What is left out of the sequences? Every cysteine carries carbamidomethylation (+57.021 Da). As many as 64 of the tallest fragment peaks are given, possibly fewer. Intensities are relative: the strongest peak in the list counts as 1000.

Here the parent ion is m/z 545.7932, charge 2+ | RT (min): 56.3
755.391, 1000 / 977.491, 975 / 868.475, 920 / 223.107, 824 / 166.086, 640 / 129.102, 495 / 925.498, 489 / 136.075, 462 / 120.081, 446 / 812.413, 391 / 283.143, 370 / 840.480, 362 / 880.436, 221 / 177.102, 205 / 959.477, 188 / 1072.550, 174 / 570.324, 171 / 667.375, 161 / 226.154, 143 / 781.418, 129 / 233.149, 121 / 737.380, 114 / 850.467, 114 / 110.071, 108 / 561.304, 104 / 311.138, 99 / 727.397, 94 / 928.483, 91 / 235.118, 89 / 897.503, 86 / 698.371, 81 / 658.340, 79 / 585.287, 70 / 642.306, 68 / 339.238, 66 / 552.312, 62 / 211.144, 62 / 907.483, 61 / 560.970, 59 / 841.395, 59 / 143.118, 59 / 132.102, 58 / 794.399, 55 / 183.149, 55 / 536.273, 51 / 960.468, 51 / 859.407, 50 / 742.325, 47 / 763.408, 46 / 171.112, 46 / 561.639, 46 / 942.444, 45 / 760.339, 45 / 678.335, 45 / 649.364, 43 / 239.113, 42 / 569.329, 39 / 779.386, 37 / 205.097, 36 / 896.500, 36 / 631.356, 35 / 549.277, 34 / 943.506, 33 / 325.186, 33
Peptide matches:
  LPKTEEGLGF (confidence 99%)
Mods: none
Theoretical neutral mass: 1089.5706 Da
Precursor error: +1.1 ppm
Matched intensity: 63%
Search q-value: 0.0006
Protein: Protein lin-7 homolog C (LIN7C, Q9NUP9)
Residues: 96-105
Observed mass: 1089.572 Da
Order taken from the database: T4-E5
Fragment matches: Imm-F (120.081), int(GL-CO) (143.118), y1 (166.086), int(GL) (171.112), a2 (183.149), y2-H2O (205.097), b2 (211.144), y2 (223.107), int(PK) (226.154), b3 (339.238), b5 (569.329), int(PKTEE) (585.287), int(PKTEEG) (642.306), b6 (698.371), a7 (727.397), b7-H2O (737.380), b7 (755.391), a8 (840.480), b8-H2O (850.467), b8 (868.475), y8 (880.436), a9 (897.503), b9-H2O (907.483), b9 (925.498), y9-H2O (959.477), y9-NH3 (960.468), y9 (977.491)

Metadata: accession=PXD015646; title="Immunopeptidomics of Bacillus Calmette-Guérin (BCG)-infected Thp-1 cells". Sample conditions: organism: Homo sapiens infected with Mycobacterium bovis BCG; strain: THP-1; material: macrophage-like cells (PMA-differentiated); treatment: infection with BCG-GFP; extract: HLA class I-bound peptides (W6/32 immunoprecipitation); fraction: pooled even HPLC fractions. No protease digestion was performed before the peptides were measured. Instrument for these spectra: Orbitrap Fusion Lumos.